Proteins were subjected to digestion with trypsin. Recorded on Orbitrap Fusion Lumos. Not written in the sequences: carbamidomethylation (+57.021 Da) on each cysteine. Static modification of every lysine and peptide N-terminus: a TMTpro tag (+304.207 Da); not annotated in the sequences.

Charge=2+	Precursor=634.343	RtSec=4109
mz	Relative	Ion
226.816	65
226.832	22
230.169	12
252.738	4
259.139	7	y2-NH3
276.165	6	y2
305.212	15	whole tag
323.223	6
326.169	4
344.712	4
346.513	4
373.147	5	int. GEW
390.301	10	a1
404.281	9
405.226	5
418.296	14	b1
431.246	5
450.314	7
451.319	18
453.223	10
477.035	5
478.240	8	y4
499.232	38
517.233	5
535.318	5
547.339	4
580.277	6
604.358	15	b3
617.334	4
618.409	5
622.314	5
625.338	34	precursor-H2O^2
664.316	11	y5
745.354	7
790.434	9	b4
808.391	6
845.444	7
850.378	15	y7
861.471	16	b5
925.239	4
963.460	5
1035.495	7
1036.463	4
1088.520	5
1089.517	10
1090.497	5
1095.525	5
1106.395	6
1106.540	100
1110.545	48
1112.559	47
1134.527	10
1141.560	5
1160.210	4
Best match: LGEWAMTR
Confidence in the match: secure
Mods: only the fixed ones
Molecular formula: C50[13C]7H91N13[15N]2O15S
Matched intensity: 23%
Cleavages seen: 5 of 7
Order not fixed by the main ion series: G2-E3, T7-R8